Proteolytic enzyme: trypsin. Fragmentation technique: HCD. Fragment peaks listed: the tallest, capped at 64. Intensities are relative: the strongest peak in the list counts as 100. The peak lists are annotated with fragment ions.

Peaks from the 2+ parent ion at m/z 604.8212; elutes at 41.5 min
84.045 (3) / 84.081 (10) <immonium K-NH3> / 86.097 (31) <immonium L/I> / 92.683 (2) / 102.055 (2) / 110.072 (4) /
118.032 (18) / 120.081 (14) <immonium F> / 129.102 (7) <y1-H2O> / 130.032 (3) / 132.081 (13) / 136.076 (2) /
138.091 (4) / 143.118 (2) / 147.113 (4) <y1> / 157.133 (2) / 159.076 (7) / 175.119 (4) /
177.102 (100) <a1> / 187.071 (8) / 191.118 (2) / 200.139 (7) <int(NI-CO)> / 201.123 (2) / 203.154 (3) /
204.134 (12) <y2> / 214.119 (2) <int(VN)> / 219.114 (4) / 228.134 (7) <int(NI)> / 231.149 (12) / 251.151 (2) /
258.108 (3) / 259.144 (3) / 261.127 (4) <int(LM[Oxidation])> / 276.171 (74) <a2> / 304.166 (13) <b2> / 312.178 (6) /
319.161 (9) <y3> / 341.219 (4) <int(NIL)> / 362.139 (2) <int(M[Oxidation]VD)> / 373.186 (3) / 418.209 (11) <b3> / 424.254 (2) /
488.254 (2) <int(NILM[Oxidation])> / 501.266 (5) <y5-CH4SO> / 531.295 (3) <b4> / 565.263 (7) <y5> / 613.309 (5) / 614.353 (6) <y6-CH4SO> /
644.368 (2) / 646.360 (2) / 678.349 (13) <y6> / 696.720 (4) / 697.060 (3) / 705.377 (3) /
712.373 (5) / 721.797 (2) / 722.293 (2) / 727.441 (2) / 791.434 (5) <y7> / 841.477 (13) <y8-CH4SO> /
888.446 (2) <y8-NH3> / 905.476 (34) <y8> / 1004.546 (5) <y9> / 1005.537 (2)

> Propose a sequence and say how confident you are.
1. [Carbamidomethyl]-FVNILM[Oxidation]VDGK - 0.85

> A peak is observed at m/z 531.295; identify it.
The signal at m/z 531.295 corresponds to b4, namely the first 4 residues (FVNI), charge 1+.

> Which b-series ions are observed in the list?
b2, b3 and b4.